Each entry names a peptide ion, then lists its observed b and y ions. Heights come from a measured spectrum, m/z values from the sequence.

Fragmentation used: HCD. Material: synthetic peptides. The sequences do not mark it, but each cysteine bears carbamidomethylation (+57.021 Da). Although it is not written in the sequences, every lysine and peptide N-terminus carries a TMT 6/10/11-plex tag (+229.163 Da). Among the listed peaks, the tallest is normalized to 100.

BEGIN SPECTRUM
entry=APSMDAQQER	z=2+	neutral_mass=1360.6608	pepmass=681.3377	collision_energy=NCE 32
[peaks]
175.119 <13> y1+, 301.207 <51> b1+, 398.260 <1> b2+,
485.292 <2> b3+, 531.238 <6> y9++, 616.333 <4> b4+,
631.316 <62> y5+, 731.360 <53> b5+, 746.343 <3> y6+,
802.397 <9> b6+, 877.383 <3> y7+, 930.455 <13> b7+,
964.415 <5> y8+, 1058.514 <7> b8+, 1061.468 <100> y9+,
1187.556 <15> b9+
END SPECTRUM

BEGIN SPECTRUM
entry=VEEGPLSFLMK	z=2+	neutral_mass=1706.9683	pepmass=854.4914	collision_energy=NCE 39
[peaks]
329.239 <12> b1+, 376.276 <15> y1+, 458.281 <13> b2+,
507.316 <10> y2+, 587.324 <13> b3+, 620.400 <7> y3+,
644.345 <8> b4+, 741.398 <2> b5+, 767.469 <6> y4+,
854.482 <100> b6+, 941.514 <6> b7+, 967.585 <1> y6+,
1064.638 <5> y7+, 1088.583 <4> b8+, 1121.659 <6> y8+,
1201.667 <6> b9+, 1250.702 <3> y9+, 1332.707 <2> b10+,
1379.744 <4> y10+
END SPECTRUM

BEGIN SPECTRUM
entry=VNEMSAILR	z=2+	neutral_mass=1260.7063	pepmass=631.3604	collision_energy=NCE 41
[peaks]
175.119 <100> y1+, 288.203 <13> y2+, 329.239 <26> b1+,
401.287 <5> y3+, 443.282 <18> b2+, 472.324 <8> y4+,
559.356 <9> y5+, 572.324 <51> b3+, 690.397 <26> y6+,
703.365 <29> b4+, 790.397 <66> b5+, 819.439 <7> y7+,
861.434 <71> b6+, 933.482 <31> y8+, 974.518 <17> b7+
END SPECTRUM

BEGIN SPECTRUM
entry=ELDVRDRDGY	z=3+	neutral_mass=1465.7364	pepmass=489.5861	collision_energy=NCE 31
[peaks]
182.081 <2> y1+, 440.717 <100> y7++, 472.297 <4> b2+,
510.231 <2> y4+, 587.324 <71> b3+, 625.258 <4> y5+
END SPECTRUM

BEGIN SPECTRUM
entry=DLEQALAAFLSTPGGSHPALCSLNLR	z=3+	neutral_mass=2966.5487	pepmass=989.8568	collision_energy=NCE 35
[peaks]
175.119 <16> y1+, 288.203 <4> y2+, 345.197 <6> b1+,
458.281 <5> b2+, 522.287 <5> y9++, 587.324 <11> b3+,
590.816 <7> y10++, 715.382 <21> b4+, 739.880 <37> y14++,
762.393 <11> y6+, 786.419 <66> b5+, 790.404 <9> y15++,
833.920 <7> y16++, 875.477 <9> y7+, 899.504 <35> b6+,
946.514 <13> y8+, 970.541 <42> b7+, 1041.578 <60> b8+,
1043.567 <100> y9+, 1180.625 <9> y10+, 1188.646 <25> b9+,
1301.730 <11> b10+, 1324.679 <9> y12+, 1381.700 <11> y13+,
1388.762 <7> b11+, 1478.753 <77> y14+, 1666.833 <13> y16+,
1779.917 <5> y17+
END SPECTRUM

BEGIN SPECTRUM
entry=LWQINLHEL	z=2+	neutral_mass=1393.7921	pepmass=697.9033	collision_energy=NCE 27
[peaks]
261.145 <2> y2+, 343.254 <4> b1+, 398.203 <23> y3+,
511.287 <4> y4+, 529.334 <2> b2+, 567.835 <60> b7++,
625.330 <4> y5+, 632.356 <100> b8++, 657.392 <5> b3+,
738.414 <1> y6+, 770.476 <7> b4+, 884.519 <14> b5+,
997.603 <33> b6+, 1052.552 <2> y8+, 1134.662 <2> b7+
END SPECTRUM

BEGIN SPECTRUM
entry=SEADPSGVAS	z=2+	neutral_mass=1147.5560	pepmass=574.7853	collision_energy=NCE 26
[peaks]
106.050 <2> y1+, 177.087 <11> y2+, 333.177 <1> y4+,
517.282 <3> b3+, 632.309 <34> b4+, 729.362 <2> b5+,
816.394 <9> b6+, 873.415 <100> b7+, 972.484 <33> b8+
END SPECTRUM

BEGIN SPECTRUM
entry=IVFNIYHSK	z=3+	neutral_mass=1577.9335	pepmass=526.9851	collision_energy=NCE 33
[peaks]
300.687 <56> y3++, 343.254 <8> b1+, 376.276 <22> y1+,
382.219 <18> y4++, 438.761 <3> y5++, 442.323 <21> b2+,
463.308 <100> y2+, 495.782 <2> y6++, 558.824 <8> b7++,
569.316 <2> y7++, 589.391 <19> b3+, 600.367 <72> y3+,
602.340 <4> b8++, 618.851 <3> y8++, 703.434 <71> b4+,
763.430 <17> y4+, 816.518 <41> b5+, 876.514 <1> y5+,
979.581 <19> b6+
END SPECTRUM